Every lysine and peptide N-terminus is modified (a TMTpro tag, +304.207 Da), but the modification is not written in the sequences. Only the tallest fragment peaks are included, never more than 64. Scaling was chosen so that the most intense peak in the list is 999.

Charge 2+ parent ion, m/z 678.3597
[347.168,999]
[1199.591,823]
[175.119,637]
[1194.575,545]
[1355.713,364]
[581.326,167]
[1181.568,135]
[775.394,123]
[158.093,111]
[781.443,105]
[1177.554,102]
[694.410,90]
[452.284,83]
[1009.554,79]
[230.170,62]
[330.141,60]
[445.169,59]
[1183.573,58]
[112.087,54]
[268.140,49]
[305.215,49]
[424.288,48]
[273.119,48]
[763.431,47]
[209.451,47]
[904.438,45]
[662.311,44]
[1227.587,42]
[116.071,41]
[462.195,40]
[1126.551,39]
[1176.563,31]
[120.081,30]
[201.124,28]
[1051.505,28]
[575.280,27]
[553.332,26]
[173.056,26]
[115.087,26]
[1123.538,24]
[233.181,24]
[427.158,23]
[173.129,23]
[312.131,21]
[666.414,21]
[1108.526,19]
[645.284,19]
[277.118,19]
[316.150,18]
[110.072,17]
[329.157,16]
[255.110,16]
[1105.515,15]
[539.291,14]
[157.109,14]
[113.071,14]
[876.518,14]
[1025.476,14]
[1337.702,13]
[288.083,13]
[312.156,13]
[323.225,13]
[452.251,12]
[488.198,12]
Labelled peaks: y1+ +R 175.119 | y3+ +GD 347.168 | y4+ +D 462.195 | y5+ +I 575.280 | y6+ +S 662.311 | y7+ +I 775.394 | y8+ +E 904.438 | b1+ +F 452.284 | b2+ +E 581.326 | b3+ +I 694.410 | b4+ +S 781.443 | b6+ +ID 1009.554 | y1-H2O+ 157.109 | y1-NH3+ 158.093 | y2-NH3+ 273.119 | y3-H2O+ 329.157 | y3-NH3+ 330.141 | y4-NH3+ 445.169 | y6-NH3+ 645.284 | b4-H2O+ 763.431 | b5-H2O+ 876.518 | a1+ 424.288 | a2+ 553.332 | a3+ 666.414 | parent+ 1355.713 | int. DG 173.056 | int. IS-CO 173.129 | int. IS 201.124 | int. DGD 288.083 | int. SID 316.150 | immonium R-NH3 112.087 | immonium F 120.081 | whole tag 305.215
Proposed sequence: FEISIDGDR
Chance of being right: 99%
PTMs: only the fixed ones; Precursor error: -0.4 ppm; Share of listed intensity explained: 60%; Precursor neutral mass: 1354.705 Da; Residues whose order the peaks leave open: G7-D8

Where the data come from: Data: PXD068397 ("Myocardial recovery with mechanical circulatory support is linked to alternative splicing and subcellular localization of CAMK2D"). Species sampled: Homo sapiens. The protease here was trypsin. Instrument | Q Exactive HF-X. Peaks come from MaxQuant's processed lists, in which most multiply charged fragments are given as 1+.